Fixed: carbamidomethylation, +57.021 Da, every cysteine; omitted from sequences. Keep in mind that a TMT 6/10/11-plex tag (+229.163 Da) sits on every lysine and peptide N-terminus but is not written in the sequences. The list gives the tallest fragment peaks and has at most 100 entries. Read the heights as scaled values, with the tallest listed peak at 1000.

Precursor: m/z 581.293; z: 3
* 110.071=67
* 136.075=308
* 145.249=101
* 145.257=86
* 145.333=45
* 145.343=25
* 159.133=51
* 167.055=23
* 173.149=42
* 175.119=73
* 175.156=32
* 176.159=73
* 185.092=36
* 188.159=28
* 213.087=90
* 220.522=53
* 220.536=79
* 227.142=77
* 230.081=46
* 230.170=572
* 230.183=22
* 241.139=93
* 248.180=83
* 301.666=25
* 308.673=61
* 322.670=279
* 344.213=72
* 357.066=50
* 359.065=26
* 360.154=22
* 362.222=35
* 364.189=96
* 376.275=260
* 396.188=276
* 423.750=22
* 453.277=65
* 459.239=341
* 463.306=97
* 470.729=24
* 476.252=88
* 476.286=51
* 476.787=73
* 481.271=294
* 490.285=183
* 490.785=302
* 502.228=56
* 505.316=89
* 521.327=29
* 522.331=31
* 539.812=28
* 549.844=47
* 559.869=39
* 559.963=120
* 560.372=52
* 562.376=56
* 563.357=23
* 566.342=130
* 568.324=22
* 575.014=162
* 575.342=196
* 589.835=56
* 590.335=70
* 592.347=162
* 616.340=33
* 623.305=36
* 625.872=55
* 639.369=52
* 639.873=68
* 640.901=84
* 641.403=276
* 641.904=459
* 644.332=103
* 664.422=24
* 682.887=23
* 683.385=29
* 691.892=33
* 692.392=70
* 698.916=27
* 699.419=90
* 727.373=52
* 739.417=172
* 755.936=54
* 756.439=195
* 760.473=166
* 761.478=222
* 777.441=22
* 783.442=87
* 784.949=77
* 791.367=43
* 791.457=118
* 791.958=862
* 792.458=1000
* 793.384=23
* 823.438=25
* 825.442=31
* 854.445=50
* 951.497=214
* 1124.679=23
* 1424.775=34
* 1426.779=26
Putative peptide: GGHYM(+15.99)PDFSEK
Confidence: 99%
Modifications: oxidation on M5
Calculated mass: 1740.8547 Da
Intensity explained: 30%
Cleavages seen: 9 of 10
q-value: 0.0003
Observed mass: 1740.857 Da
Residues the ladder does not order: G1-G2
Peak identities: 110.071 (immonium H), 136.075 (immonium Y), 230.170 (whole tag), 241.139 (b3^2), 322.670 (b4^2), 344.213 (b2), 360.154 (internal-PDF), 376.275 (y1), 396.188 (b5^2), 453.277 (a3), 476.252 (y6^2), 481.271 (b3), 502.228 (b7^2), 505.316 (y2), 592.347 (y3), 616.340 (a4), 644.332 (b4), 727.373 (b5-CH4SO), 739.417 (y4), 791.367 (b5), 854.445 (y5), 951.497 (y6)

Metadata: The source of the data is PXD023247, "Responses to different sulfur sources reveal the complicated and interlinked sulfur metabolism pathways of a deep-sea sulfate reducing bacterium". The sample was obtained from Oceanidesulfovibrio marinus. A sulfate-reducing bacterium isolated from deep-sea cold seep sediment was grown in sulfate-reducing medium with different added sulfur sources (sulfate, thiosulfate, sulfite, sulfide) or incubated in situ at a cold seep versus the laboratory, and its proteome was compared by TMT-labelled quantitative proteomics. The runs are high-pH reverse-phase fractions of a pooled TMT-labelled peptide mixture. Sample details: run type: fraction series; strain: CS1; material: cells. Peptides were generated by digestion with trypsin. Data were collected with HCD fragmentation on Q Exactive Plus.